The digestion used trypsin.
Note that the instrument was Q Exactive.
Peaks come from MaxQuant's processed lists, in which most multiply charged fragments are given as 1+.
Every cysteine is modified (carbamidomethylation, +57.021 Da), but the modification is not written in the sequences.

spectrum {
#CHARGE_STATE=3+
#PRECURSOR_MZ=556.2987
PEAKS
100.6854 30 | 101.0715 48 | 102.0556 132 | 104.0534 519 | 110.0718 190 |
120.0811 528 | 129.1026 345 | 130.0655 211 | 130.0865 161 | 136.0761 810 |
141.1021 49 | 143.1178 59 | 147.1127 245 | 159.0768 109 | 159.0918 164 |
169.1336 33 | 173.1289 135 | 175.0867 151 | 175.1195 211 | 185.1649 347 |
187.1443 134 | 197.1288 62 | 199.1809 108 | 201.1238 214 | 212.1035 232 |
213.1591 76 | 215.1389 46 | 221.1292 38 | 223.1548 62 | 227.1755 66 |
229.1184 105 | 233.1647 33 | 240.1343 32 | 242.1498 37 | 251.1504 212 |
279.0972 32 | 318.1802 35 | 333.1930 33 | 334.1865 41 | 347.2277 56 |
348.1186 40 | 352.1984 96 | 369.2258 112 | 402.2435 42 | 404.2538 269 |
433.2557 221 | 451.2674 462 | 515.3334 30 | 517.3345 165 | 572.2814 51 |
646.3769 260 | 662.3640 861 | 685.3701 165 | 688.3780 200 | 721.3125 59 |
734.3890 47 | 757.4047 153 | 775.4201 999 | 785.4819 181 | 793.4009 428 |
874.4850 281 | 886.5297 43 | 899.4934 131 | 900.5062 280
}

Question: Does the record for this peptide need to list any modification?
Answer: The answer is no.

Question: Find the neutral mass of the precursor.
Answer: Mass (neutral) 1665.874 Da, computed as (m/z − 1.00728) × 3.

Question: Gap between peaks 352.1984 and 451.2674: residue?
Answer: The residue mass of valine (V) is 99.0684, which matches the gap of 99.0690.

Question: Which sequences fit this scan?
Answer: HLTVPNMVEELGSLK 99%

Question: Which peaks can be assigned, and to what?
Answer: 147.1127 = y1, 347.2277 = y3, 404.2538 = y4, 517.3345 = y5, 646.3769 = y6, 775.4201 = y7, 874.4850 = y8, 251.1504 = b2, 352.1984 = b3, 451.2674 = b4, 662.3640 = b6, 793.4009 = b7, 129.1026 = y1-H2O, 130.0865 = y1-NH3, 757.4047 = y7-H2O, 334.1865 = b3-H2O, 433.2557 = b4-H2O, 223.1548 = a2, 169.1336 = int. VP-CO, 173.1289 = int. TV-CO, 187.1443 = int. LT-CO, 197.1288 = int. VP, 201.1238 = int. TV, 212.1035 = int. PN, 215.1389 = int. LT, 229.1184 = int. VE, 102.0556 = imm E, 104.0534 = imm M, 110.0718 = imm H

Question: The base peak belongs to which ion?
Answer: Ion y7 is the peak at m/z 775.4201: the last 7 residues (EELGSLK), charge 1+.

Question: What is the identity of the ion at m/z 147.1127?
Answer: It is y1 at m/z 147.1127: the last residue (K), charge 1+.

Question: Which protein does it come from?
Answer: Nucleoside phosphorylase, putative (Tb08.29H22.830, Q57VZ2), residues 256 to 270.

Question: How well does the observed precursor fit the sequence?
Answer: Taking 556.2993 as the calculated m/z, the error equals -1.0 ppm.